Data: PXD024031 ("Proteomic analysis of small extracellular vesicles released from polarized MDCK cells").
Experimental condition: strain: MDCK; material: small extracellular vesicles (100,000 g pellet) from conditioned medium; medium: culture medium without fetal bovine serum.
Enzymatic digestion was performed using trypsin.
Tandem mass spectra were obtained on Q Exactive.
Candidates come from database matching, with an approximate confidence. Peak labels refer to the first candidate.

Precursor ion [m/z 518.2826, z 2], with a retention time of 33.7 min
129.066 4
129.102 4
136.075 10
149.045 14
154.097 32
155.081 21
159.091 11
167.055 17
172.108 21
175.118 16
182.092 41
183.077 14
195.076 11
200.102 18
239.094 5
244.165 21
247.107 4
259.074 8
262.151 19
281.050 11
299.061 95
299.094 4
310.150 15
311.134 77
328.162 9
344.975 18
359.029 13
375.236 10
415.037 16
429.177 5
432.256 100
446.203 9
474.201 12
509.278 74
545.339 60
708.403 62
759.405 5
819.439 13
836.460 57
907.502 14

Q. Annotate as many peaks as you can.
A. 175.118 (y1 +R); 262.151 (y2 +S); 375.236 (y3 +L); 432.256 (y4 +G); 545.339 (y5 +L); 708.403 (y6 +Y); 836.460 (y7 +Q); 907.502 (y8 +A); 200.102 (b2 +QA); 328.162 (b3 +Q); 819.439 (y7-17); 182.092 (b2-18); 183.077 (b2-17); 310.150 (b3-18); 311.134 (b3-17); 474.201 (b4-17); 172.108 (a2); 509.278 (p-18(2+)); 136.075 (imm Y)

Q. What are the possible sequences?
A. QAQYLGLSR (99%)

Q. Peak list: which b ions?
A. b2 and b3.

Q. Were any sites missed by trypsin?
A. Count: 0.